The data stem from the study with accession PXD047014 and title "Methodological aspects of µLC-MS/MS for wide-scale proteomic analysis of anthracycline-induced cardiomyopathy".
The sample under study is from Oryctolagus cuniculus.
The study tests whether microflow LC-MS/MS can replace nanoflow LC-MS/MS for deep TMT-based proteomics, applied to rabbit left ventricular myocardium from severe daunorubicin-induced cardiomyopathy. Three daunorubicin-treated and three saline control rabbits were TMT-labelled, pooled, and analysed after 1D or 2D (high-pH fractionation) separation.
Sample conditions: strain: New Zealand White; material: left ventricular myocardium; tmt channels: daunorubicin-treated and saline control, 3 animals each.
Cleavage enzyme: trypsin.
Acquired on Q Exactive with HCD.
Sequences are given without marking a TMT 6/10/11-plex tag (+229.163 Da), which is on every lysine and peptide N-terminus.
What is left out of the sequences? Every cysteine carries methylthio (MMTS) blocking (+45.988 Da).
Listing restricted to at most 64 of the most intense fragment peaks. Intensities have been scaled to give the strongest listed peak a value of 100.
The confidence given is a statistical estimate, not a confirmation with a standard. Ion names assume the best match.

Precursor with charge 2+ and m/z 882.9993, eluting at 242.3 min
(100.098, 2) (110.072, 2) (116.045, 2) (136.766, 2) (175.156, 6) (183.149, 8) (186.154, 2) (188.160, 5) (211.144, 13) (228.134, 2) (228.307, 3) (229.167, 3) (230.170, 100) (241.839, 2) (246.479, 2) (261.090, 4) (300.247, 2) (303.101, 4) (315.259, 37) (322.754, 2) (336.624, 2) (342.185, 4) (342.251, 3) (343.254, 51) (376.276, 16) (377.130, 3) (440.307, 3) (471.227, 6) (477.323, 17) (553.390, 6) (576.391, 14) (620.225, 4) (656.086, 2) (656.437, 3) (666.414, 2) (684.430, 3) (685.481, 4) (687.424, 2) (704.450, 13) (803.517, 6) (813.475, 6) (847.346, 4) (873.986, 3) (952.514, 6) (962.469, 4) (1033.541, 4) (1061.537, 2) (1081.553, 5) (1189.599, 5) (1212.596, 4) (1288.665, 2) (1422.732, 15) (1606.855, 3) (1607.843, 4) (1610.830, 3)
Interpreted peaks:
- 376.276: y1
- 477.323: y2
- 576.391: y3
- 704.450: y4
- 803.517: y5
- 952.514: y6
- 1081.553: y7
- 1212.596: y8
- 1422.732: y10
- 343.254: b1
- 440.307: b2
- 553.390: b3
- 684.430: b4
- 813.475: b5
- 962.469: b6
- 1061.537: b7
- 1189.599: b8
- 1288.665: b9
- 687.424: y4-NH3
- 666.414: b4-H2O
- 315.259: a1
- 656.437: a4
- 1033.541: a7
- 873.986: precursor-H2O++
- 183.149: internal PL-CO
- 211.144: internal PL
- 228.134: internal VQ
- 261.090: internal ME
- 342.185: internal PLM
- 377.130: internal CVQ
- 471.227: internal PLME
- 620.225: internal PLMEC
- 230.170: intact tag
Peptide call: LPLMECVQVTK - 0.99
Formula: C72[13C]8H139N15[15N]2O20S3; Calculated mass: 1763.9754 Da; Cleavages seen: 10 of 10; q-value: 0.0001; From protein: ATP-dependent 6-phosphofructokinase, muscle type (PFKM, P00511); Location: 346-356; Species: Oryctolagus cuniculus; Measured neutral mass: 1763.984 Da; Order not fixed by the main ion series: none